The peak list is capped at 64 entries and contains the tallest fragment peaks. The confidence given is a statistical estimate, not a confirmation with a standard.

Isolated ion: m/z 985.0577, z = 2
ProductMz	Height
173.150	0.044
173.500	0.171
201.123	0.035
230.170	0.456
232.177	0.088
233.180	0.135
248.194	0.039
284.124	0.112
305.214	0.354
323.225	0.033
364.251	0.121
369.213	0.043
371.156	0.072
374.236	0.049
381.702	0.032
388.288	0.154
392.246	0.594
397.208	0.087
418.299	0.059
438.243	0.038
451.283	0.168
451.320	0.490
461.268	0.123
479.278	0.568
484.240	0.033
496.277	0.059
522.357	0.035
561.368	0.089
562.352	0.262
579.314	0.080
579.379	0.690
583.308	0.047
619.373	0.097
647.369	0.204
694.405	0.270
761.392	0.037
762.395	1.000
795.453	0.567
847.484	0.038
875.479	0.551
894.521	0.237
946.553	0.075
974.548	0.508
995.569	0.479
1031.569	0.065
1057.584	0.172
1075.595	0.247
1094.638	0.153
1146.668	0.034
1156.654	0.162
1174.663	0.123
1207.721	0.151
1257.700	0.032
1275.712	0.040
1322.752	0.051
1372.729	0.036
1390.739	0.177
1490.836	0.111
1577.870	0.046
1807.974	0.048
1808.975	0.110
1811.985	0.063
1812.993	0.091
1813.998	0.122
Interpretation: (tmtpro)-SSPADLVTVTDQK(tmtpro) [near certain, 99%]
Mods: a TMTpro tag on the N-terminus and a TMTpro tag on K13
Chemical formula: C73[13C]14H147N17[15N]4O29
Precursor mass error: -0.8 ppm
Intensity explained: 82%
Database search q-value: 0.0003
Neutral mass: 1968.101 Da
Annotation: 201.123 [int VT], 284.124 [int PAD], 305.214 [tag ion], 364.251 [a1], 371.156 [int SPAD], 392.246 [b1], 397.208 [int PADL], 451.283 [a2], 451.320 [y1], 461.268 [b2-H2O], 479.278 [b2], 496.277 [int PADLV], 561.368 [y2-H2O], 562.352 [y2-NH3], 579.379 [y2], 619.373 [a4], 647.369 [b4], 694.405 [y3], 762.395 [b5], 795.453 [y4], 847.484 [a6], 875.479 [b6], 894.521 [y5], 946.553 [a7], 974.548 [b7], 995.569 [y6], 1057.584 [b8-H2O], 1075.595 [b8], 1094.638 [y7], 1146.668 [a9], 1156.654 [b9-H2O], 1174.663 [b9], 1207.721 [y8], 1257.700 [b10-H2O], 1275.712 [b10], 1322.752 [y9], 1372.729 [b11-H2O], 1390.739 [b11], 1490.836 [y11], 1577.870 [y12]

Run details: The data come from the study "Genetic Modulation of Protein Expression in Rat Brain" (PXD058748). The sample is from Rattus norvegicus. The sample: material: whole brain. For digestion, trypsin was used. Mass spectrometer: Orbitrap Fusion. Fragmentation method: HCD.